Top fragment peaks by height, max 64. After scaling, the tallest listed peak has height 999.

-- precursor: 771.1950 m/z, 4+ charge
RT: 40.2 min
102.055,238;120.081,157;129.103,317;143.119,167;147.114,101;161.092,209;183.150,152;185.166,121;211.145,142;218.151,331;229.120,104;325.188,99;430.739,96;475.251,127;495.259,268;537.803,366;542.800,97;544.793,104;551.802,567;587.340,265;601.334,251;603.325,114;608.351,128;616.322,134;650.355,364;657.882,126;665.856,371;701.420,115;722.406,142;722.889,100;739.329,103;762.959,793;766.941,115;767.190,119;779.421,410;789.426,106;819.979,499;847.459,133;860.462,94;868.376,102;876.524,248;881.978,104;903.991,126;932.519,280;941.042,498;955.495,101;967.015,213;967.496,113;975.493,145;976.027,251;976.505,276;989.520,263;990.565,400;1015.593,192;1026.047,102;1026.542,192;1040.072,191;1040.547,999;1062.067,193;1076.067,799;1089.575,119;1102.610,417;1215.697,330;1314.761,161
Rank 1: IFREKDAELVEINPLVLSGEKLIAADAK (confidence 0.90)
Mods: none
Elemental formula: C139H233N35O43
Theoretical neutral mass: 3080.7122 Da
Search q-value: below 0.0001
From protein: Succinate--CoA ligase [ADP-forming] subunit beta (sucC, A0A1M6BK30)
Neutral mass: 3080.751 Da
Ions assigned: Imm-E (102.055), Imm-F (120.081), y1-H2O (129.103), y1 (147.114), int. PL-CO (183.150), int. PL (211.145), y2 (218.151), y5-H2O++ (229.120), int. INP (325.188), b7++ (430.739), y5 (475.251), b8++ (495.259), b9-H2O++ (542.800), b9++ (551.802), b10++ (601.334), y12++ (608.351), y13++ (657.882), b11++ (665.856), y7 (701.420), b12++ (722.406), y15++ (762.959), precursor-NH3++++ (766.941), precursor-NH3++++ isotope (767.190), b13++ (779.421), b6 (789.426), y16++ (819.979), b7 (860.462), y17++ (876.524), y18-NH3++ (932.519), y18++ (941.042), b8 (989.520), b17++ (990.565), y10 (1015.593), b9 (1102.610), y12 (1215.697), y13 (1314.761)

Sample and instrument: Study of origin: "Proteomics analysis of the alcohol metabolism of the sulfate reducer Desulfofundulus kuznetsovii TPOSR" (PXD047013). The biological source of the sample is Desulfofundulus sp. TPOSR. The sample: strain: TPOSR (DSM 110707); genome: GCF_011393055.1; material: cells; treatment: lactate (20 mM) as electron donor; time: mid-exponential phase. Proteins were proteolysed with trypsin. The instrument in this experiment was Orbitrap Exploris 480; ions were fragmented by HCD.